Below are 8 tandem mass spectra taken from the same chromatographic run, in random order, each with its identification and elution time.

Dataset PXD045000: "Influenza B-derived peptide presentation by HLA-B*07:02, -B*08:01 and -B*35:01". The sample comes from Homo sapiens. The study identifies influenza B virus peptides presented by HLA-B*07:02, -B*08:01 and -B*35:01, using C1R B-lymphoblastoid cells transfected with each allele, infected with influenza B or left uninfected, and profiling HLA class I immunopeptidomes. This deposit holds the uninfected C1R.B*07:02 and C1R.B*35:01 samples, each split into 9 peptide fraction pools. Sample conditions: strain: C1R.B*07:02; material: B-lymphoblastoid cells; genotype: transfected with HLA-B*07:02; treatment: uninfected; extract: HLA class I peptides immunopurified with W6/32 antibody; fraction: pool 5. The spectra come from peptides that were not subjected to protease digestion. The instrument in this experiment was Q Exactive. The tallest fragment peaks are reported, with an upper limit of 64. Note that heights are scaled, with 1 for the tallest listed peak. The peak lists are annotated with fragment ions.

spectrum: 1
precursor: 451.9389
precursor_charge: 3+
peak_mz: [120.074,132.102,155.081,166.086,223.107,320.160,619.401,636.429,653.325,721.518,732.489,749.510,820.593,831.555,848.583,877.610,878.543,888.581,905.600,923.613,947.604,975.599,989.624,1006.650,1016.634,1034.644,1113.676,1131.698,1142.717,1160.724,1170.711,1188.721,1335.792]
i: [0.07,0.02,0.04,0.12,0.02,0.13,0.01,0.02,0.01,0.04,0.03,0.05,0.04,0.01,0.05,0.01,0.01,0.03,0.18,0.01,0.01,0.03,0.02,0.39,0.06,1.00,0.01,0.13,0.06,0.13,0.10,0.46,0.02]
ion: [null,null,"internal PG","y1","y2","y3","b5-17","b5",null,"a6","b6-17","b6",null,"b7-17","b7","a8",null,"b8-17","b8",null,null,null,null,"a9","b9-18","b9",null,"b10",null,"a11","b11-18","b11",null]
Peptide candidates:
#1 RPRILIVGEPGF, probability 99%
Recorded at 46.7 min

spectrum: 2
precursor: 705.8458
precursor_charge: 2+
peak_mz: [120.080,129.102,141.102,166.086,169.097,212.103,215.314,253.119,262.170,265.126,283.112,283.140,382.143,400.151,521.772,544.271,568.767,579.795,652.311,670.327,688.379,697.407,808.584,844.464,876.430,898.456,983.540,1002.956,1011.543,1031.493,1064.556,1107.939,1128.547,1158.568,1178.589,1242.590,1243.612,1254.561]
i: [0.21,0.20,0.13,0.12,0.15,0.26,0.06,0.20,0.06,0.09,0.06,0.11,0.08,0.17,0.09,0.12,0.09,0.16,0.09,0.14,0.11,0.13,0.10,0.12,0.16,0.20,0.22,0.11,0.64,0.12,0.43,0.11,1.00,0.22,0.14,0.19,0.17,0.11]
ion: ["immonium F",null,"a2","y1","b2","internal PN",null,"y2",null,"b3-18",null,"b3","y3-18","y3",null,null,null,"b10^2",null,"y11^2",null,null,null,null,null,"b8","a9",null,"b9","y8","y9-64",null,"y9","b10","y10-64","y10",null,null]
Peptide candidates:
#1 APNPYRQAIM[+15.9949]SF, probability 99%
Recorded at 46.9 min

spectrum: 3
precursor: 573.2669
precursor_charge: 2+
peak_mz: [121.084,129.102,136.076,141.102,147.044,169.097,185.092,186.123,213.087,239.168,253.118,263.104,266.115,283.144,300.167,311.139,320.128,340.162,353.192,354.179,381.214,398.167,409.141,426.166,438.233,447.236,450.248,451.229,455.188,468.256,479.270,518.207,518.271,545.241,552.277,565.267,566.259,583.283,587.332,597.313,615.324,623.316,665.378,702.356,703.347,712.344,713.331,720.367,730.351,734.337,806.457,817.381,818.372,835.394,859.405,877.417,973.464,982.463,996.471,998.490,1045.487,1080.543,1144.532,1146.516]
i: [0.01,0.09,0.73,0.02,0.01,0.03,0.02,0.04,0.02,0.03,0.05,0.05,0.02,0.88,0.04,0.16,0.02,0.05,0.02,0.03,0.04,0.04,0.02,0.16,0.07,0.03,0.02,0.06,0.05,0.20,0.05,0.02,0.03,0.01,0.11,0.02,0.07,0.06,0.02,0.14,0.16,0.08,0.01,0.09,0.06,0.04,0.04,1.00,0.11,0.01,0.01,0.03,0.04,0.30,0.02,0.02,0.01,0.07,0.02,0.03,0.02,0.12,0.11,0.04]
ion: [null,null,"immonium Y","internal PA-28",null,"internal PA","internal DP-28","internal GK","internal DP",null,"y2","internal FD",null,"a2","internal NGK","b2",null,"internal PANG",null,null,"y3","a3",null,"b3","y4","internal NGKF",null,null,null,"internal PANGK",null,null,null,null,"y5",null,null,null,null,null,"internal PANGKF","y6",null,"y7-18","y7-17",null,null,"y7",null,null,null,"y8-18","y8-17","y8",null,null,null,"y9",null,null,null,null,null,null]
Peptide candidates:
#1 YFDPANGKFS, probability 99%
Recorded at 45.1 min

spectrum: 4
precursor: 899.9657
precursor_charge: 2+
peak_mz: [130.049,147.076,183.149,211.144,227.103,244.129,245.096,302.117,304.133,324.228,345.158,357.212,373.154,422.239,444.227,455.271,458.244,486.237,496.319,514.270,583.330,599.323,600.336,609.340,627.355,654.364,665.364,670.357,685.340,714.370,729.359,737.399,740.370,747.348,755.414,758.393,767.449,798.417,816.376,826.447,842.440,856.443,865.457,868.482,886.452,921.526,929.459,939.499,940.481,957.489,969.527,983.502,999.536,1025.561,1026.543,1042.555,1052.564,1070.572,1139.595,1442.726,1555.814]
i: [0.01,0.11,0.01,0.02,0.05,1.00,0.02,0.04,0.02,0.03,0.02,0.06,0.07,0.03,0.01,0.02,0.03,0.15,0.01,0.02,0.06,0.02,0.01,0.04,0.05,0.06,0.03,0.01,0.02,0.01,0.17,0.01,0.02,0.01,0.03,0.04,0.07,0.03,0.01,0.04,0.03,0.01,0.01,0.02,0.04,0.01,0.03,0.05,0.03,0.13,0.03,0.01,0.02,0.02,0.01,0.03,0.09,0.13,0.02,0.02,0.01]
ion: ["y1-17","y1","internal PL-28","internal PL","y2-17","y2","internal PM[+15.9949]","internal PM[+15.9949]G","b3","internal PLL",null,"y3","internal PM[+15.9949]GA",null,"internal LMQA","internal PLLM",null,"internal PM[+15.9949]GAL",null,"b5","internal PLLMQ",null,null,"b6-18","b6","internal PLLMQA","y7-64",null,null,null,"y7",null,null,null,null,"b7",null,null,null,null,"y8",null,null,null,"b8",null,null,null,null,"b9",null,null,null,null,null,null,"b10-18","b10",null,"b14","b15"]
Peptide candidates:
#1 MATPLLMQALPM[+15.9949]GALPQ, probability 99%
Recorded at 75.9 min

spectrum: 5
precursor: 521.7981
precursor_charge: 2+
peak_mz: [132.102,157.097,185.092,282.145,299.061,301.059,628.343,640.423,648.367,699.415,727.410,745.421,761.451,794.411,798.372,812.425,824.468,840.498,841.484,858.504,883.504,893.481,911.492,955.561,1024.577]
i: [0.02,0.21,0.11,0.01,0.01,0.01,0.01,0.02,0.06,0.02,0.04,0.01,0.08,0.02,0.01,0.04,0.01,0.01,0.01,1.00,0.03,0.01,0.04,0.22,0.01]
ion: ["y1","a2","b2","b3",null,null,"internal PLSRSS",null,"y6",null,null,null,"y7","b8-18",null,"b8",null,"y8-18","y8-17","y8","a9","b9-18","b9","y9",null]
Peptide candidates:
#1 SPPLSRSSVL, probability 99%
Recorded at 34.3 min

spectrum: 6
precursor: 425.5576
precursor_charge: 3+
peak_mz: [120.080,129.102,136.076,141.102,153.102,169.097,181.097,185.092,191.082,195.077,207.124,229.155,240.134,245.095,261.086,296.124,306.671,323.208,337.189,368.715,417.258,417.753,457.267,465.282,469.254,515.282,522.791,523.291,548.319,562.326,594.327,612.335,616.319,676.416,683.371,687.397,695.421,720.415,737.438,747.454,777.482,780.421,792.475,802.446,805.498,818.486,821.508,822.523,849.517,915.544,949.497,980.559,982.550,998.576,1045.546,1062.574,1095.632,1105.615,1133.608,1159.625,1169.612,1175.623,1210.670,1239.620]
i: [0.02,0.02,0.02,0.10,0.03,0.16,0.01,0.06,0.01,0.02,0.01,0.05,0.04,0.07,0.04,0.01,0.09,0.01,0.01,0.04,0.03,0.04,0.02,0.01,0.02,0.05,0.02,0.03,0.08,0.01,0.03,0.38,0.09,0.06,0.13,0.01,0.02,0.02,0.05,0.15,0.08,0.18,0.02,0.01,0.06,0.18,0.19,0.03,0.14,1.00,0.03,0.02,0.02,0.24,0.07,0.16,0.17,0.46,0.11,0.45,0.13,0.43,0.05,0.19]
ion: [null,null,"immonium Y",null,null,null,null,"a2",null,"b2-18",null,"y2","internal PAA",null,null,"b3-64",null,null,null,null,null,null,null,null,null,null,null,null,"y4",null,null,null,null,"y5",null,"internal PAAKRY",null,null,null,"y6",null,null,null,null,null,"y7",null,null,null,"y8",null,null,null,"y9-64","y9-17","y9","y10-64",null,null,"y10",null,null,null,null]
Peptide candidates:
#1 DPM[+15.9949]PAAKRYPL, probability 99%
Recorded at 28.2 min

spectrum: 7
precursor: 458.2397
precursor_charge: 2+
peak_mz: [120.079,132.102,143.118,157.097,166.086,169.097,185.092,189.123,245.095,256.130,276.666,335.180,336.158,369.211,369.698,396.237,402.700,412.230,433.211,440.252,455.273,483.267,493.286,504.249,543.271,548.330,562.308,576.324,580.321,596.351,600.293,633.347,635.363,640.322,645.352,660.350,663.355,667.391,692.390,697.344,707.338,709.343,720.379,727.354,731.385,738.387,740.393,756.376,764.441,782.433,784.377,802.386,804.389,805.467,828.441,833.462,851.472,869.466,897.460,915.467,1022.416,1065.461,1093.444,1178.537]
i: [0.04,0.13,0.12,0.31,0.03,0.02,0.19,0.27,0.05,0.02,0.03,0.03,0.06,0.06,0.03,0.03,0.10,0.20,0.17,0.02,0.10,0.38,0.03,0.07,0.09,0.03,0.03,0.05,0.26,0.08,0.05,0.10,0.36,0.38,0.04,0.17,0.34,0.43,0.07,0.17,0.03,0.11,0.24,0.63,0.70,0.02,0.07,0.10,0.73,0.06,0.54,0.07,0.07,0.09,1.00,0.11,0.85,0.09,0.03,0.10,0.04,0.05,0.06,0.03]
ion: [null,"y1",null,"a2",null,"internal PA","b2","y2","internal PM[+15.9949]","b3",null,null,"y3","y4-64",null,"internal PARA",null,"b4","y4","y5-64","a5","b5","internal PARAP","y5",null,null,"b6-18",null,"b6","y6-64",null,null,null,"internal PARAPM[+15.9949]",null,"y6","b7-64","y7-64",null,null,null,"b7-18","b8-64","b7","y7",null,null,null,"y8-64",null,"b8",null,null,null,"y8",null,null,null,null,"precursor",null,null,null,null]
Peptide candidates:
#1 SPARAPM[+15.9949]GL, probability 99%
Recorded at 26.0 min

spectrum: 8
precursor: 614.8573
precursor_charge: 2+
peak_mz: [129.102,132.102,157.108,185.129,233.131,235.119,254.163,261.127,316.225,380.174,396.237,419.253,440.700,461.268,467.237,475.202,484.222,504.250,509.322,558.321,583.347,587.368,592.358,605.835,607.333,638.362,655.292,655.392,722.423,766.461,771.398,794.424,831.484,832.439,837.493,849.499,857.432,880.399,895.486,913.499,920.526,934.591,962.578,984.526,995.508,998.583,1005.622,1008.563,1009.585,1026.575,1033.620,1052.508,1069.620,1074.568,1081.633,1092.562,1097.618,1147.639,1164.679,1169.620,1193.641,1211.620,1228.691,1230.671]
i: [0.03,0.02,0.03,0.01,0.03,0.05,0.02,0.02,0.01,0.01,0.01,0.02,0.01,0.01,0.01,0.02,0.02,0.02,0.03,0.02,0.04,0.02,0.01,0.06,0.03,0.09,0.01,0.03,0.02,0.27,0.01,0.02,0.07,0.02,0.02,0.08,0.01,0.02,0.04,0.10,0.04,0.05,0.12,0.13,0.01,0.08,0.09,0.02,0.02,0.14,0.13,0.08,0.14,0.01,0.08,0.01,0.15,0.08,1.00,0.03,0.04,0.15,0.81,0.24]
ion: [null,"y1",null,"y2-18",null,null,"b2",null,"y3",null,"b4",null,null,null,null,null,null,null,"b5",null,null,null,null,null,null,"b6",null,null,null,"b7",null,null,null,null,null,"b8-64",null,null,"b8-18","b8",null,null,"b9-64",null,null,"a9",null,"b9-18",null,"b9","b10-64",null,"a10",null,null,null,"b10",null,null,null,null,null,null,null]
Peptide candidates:
#1 RPAALEKM[+15.9949]IAL, probability 99%
Recorded at 33.8 min